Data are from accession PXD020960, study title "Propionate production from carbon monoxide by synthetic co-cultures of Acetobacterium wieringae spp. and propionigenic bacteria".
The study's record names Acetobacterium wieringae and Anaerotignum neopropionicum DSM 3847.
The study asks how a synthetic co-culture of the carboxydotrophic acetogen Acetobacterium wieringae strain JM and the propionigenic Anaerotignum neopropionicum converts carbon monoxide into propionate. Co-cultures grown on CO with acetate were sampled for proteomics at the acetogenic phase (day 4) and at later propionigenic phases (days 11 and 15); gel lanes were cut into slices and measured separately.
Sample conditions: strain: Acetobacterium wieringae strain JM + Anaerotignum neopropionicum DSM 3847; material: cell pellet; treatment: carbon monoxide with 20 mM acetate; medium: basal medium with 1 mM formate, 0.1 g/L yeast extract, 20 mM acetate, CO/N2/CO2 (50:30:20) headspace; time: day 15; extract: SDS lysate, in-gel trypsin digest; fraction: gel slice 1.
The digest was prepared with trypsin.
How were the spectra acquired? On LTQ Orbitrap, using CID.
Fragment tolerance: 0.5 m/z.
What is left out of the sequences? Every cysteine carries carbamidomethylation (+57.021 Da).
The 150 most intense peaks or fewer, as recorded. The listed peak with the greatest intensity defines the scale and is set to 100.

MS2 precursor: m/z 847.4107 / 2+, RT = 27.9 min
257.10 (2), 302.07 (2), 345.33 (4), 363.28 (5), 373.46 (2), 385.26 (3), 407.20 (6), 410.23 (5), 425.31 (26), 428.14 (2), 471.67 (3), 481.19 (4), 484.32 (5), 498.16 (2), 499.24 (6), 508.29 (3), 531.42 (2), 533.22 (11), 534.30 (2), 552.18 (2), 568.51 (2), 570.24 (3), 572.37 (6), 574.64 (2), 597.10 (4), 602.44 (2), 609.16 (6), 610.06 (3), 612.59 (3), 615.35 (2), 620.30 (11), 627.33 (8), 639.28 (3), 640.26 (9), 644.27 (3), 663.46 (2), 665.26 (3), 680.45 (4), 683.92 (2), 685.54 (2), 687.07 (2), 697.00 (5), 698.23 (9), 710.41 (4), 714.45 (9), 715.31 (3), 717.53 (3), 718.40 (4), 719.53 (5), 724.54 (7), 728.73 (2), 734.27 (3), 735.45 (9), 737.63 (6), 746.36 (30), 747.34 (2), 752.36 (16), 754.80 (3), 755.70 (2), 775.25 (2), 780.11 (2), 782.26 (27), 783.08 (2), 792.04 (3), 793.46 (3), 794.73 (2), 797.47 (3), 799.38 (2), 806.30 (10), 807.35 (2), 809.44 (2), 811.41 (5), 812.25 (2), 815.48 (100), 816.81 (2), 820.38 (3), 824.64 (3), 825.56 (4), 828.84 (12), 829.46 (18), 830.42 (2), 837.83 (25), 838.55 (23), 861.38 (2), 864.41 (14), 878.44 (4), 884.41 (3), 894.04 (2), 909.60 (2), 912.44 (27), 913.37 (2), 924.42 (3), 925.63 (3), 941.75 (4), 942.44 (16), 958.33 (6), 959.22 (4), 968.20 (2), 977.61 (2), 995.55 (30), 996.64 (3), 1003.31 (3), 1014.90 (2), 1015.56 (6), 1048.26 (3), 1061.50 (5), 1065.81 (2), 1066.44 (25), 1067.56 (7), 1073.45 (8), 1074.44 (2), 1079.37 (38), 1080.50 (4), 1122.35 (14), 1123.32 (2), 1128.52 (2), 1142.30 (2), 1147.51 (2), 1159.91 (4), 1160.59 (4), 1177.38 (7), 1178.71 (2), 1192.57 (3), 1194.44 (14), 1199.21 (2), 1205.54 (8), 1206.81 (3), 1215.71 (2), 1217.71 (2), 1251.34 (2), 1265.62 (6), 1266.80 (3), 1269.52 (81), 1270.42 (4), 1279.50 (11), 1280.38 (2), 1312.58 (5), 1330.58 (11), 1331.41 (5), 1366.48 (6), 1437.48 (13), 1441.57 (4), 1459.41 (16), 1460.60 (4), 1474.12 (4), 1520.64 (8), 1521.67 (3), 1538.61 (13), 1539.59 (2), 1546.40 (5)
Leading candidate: SDVISLHCPLM(ox)PATH
Confidence: 99%
Chemical formula: C72H116N20O23S2
Matched intensity: 37%
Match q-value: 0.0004
Observed mass: 1692.807 Da
Cleavage: one end was not made by the enzyme
Matched peaks: 1269.52 is b11, 1079.37 is y9, 746.36 is y13++, 782.26 is y7, 912.44 is b8, 425.31 is y4, 838.55 is parent-H2O++, 752.36 is b7, 942.44 is y8, 1122.35 is b10, 1437.48 is b13, 1538.61 is b14, 1279.50 is y11, 640.26 is y11++, 1520.64 is b14-H2O, 407.20 is y4-H2O, 1366.48 is b12, 1080.50 is y9 isotope, 1270.42 is b11 isotope, 1192.57 is y10, 924.42 is y8-H2O, 734.27 is b7-H2O, 1521.67 is b14-H2O isotope, 1123.32 is b10 isotope, 615.35 is b6, 302.07 is b3, 1280.38 is y11 isotope, 783.08 is y7 isotope, 913.37 is b8 isotope, 1539.59 is b14 isotope